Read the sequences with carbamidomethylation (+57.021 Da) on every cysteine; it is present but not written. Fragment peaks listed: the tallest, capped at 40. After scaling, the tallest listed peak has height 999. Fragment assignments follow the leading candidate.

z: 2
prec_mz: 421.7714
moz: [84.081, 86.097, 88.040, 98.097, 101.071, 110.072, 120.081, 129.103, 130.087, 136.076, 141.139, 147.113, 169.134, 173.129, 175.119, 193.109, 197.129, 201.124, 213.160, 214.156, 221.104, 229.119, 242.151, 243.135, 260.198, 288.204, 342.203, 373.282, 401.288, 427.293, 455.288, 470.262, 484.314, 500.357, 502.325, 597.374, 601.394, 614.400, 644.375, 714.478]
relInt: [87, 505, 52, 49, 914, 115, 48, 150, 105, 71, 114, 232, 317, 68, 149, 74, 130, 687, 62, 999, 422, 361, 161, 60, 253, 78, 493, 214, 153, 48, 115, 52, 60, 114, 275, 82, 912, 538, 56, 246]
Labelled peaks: 147.113 = y1 | 260.198 = y2 | 373.282 = y3 | 601.394 = y5 | 714.478 = y6 | 242.151 = b2 | 470.262 = b4 | 129.103 = y1-H2O | 130.087 = y1-NH3 | 101.071 = a1 | 214.156 = a2 | 201.124 = int LN[+0.9840]-CO | 229.119 = int LN[+0.9840] | 342.203 = int ILN[+0.9840] | 455.288 = int ILN[+0.9840]L | 84.081 = imm. K-NH3 | 86.097 = imm. L/I
Interpretation: QILN[+0.9840]LLK
How sure: 99%
Alternative assignments: none close
Modified residues: deamidation on N4; Monoisotopic mass: 841.5273 Da; Error: +1.1 ppm; Order taken from the database: L3-N4

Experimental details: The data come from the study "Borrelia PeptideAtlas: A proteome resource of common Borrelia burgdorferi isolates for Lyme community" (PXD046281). Sample species: Borreliella burgdorferi. The sample: run type: fraction series; strain: B31-5A4; extract: total proteome, high pH reversed-phase fractionation; fraction: fraction 3.